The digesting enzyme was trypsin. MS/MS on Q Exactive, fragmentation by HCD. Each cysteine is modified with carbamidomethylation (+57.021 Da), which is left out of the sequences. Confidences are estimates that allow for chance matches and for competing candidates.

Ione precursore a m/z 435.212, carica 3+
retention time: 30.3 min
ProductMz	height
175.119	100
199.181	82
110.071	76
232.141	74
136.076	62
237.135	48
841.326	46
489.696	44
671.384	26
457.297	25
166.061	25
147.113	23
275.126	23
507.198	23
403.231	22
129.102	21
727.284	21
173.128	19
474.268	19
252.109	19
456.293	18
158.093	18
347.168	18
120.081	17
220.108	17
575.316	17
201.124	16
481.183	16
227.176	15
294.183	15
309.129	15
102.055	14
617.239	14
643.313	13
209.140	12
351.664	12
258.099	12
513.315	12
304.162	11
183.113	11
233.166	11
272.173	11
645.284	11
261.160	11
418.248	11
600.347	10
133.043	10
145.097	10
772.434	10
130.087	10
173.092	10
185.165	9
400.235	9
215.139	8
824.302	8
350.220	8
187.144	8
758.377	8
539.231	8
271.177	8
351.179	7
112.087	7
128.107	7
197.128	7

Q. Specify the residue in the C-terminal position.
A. R, arginine.

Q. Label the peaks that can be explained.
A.
175.12	y1 +R
232.14	y2 +G
347.17	y3 +D
507.20	y4 +C
727.28	y6 +GY
841.33	y7 +N
489.70	y8++ +H
539.23	y9++ +V
227.18	b2 +LI
158.09	y1-NH3
824.30	y7-NH3
481.18	y8-NH3++
199.18	a2
209.14	internal VH-CO
237.14	internal VH
252.11	internal HN
309.13	internal HNG
350.22	internal IVH
351.18	internal VHN
110.07	immonium H
112.09	immonium R-NH3
133.04	immonium C(cam)
136.08	immonium Y

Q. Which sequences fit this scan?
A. LIVHNGYCDGR, probability 0.99

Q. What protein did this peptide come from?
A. Retinol-binding protein 4 (RBP4, P02753, Homo sapiens), residues 185 to 195.

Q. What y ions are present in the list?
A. y1, y2, y3, y4, y6, y7, y8 and y9.

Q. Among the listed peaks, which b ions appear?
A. b2.

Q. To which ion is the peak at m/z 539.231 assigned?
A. Peak m/z 539.231 -> y9++: the last 9 residues (VHNGYCDGR), charge 2+.